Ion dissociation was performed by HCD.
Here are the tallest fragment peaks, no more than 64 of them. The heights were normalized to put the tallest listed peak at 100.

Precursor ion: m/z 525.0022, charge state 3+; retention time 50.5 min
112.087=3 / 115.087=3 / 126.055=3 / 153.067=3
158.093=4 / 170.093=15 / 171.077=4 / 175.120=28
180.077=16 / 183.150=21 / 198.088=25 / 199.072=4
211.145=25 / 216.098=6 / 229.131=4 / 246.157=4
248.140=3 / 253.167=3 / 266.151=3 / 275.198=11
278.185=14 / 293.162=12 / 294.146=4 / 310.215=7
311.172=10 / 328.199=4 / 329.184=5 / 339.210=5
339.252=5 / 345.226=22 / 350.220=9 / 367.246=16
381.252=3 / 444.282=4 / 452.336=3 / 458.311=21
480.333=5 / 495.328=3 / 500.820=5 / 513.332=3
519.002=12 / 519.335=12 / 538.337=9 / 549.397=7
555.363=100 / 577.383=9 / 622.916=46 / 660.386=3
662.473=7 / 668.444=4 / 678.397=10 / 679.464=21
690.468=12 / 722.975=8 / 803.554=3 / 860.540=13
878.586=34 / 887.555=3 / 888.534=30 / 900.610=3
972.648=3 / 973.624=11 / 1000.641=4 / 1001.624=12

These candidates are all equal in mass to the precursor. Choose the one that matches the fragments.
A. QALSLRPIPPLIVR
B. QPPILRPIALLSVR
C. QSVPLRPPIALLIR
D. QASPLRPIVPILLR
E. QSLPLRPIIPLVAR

The peptide is QSLPLRPIIPLVAR (E). b and y ions matched to peaks: 2 for A, 2 for B, 4 for C, 2 for D and 13 for E.

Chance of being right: 0.99
Labelled peaks: y5 = 555.363; y11++ = 622.916; y8 = 878.586; b8-NH3 = 888.534; y1 = 175.120; int(LP) = 211.145; b2-H2O = 198.088; y3 = 345.226; y12++ = 679.464; int(LP-CO) = 183.150; y4 = 458.311; int(PLR) = 367.246; y5++ = 278.185; p-NH3+++ = 519.335; int(PLRPII) = 690.468; b9-NH3 = 1001.624; p-H2O+++ = 519.002; b3-H2O = 311.172; b6-NH3 = 678.397; int(PLRPI) = 577.383; y5-NH3 = 538.337; y13++ = 722.975; int(PLV) = 310.215; b2 = 216.098; b9-H2O++ = 500.820; int(LPLR) = 480.333; b3 = 329.184; b6-H2O++ = 339.210; y1-NH3 = 158.093; y2 = 246.157; y2-NH3 = 229.131; y3-NH3 = 328.199; b8-H2O++ = 444.282; y6 = 668.444; b2-NH3 = 199.072; b9-H2O = 1000.641; int(PLVA) = 381.252; imm. R-NH3 = 112.087; b8-H2O = 887.555